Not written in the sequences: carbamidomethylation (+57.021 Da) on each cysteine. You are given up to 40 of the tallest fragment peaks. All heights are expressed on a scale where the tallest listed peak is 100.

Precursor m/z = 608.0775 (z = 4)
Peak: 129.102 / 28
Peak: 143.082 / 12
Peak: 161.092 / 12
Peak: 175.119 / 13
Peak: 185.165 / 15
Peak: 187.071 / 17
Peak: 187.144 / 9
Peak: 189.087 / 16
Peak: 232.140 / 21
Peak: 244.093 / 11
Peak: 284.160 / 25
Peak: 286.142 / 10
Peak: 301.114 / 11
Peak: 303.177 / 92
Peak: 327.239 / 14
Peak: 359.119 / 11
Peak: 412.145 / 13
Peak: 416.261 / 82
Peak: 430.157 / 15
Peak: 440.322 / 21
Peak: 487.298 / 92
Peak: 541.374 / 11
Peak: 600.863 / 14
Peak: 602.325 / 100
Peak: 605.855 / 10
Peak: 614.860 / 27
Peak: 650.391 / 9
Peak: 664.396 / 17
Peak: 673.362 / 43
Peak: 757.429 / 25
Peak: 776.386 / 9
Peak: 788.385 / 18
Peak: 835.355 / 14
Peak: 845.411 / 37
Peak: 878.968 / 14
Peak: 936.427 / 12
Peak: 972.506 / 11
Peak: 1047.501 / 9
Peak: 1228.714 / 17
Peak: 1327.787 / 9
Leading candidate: KVVITKDETTIVEGAGDADAIAGR
Chance of being right: 99%
Alternative assignments: none found
PTMs: none | Monoisotopic mass: 2428.2809 Da | Explained intensity: 76% | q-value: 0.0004 | Residues whose order the peaks leave open: K1-V3, K6-I11, E13-G14
Peak assignments:
Peak: 129.102 / 28 unassigned
Peak: 143.082 / 12 unassigned
Peak: 161.092 / 12 unassigned
Peak: 175.119 / 13 y1
Peak: 185.165 / 15 unassigned
Peak: 187.071 / 17 EG internal
Peak: 187.144 / 9 unassigned
Peak: 189.087 / 16 unassigned
Peak: 232.140 / 21 y2
Peak: 244.093 / 11 AGD internal
Peak: 284.160 / 25 unassigned
Peak: 286.142 / 10 VEG internal
Peak: 301.114 / 11 GAGD internal
Peak: 303.177 / 92 y3
Peak: 327.239 / 14 b3
Peak: 359.119 / 11 GDAD internal
Peak: 412.145 / 13 unassigned
Peak: 416.261 / 82 y4
Peak: 430.157 / 15 unassigned
Peak: 440.322 / 21 b4
Peak: 487.298 / 92 y5
Peak: 541.374 / 11 b5
Peak: 600.863 / 14 unassigned
Peak: 602.325 / 100 y6
Peak: 605.855 / 10 b11-H2O²⁺
Peak: 614.860 / 27 b11²⁺
Peak: 650.391 / 9 unassigned
Peak: 664.396 / 17 b12²⁺
Peak: 673.362 / 43 y7
Peak: 757.429 / 25 b14²⁺
Peak: 776.386 / 9 unassigned
Peak: 788.385 / 18 y8
Peak: 835.355 / 14 unassigned
Peak: 845.411 / 37 y9
Peak: 878.968 / 14 b17²⁺
Peak: 936.427 / 12 unassigned
Peak: 972.506 / 11 unassigned
Peak: 1047.501 / 9 unassigned
Peak: 1228.714 / 17 b11
Peak: 1327.787 / 9 b12

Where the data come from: For digestion, trypsin was used. Spectra were recorded on Q Exactive using HCD fragmentation.